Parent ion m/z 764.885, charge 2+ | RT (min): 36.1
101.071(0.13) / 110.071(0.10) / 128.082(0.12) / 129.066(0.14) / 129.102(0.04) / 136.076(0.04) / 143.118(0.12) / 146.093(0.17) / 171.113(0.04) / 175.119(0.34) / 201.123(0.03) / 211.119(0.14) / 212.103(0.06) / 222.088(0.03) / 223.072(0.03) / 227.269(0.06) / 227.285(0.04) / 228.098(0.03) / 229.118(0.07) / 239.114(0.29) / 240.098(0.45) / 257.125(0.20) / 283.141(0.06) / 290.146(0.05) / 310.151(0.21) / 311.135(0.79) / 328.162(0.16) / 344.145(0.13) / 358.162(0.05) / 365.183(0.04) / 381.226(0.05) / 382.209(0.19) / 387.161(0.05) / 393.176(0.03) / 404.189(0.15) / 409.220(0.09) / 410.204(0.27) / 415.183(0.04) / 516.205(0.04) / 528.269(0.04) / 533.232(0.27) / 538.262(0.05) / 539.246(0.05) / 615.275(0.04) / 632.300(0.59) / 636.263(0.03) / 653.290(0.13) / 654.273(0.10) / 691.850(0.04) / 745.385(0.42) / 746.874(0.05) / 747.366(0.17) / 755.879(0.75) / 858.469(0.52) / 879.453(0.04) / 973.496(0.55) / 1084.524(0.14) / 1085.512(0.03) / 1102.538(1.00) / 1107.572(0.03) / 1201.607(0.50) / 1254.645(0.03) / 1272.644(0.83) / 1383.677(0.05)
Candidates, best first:
  QQAVEDLIVENDR (prob. 99%)
Modified residues: none; Formula: C63H105N19O25; Theoretical neutral mass: 1527.7529 Da; Explained intensity: 86%; Bonds covered: 11 of 12; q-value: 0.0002; Cleavage: one end was not made by the enzyme; Order not shown by the fragments: none
Fragment matches: {"101.071": "a1", "143.118": "int(AV-28)", "171.113": "int(AV)", "175.119": "y1", "201.123": "int(VE-28)", "229.118": "int(VE)", "239.114": "b2-18", "240.098": "b2-17", "257.125": "b2", "290.146": "y2", "310.151": "b3-18", "311.135": "b3-17", "328.162": "b3", "344.145": "int(VED)", "358.162": "int(EDL)", "387.161": "y3-17", "404.189": "y3", "409.220": "b4-18", "410.204": "b4-17", "415.183": "int(AVED)", "516.205": "y4-17", "533.232": "y4", "538.262": "b5-18", "539.246": "b5-17", "615.275": "y5-17", "632.300": "y5", "653.290": "b6-18", "654.273": "b6-17", "691.850": "y12-18^2", "745.385": "y6", "755.879": "p-18^2", "858.469": "y7", "879.453": "b8-18", "973.496": "y8", "1084.524": "y9-18", "1085.512": "y9-17", "1102.538": "y9", "1107.572": "b10-18", "1201.607": "y10", "1254.645": "y11-18", "1272.644": "y11", "1383.677": "y12-17"}

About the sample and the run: Protease for the digest: trypsin. The peptide ions were fragmented by HCD.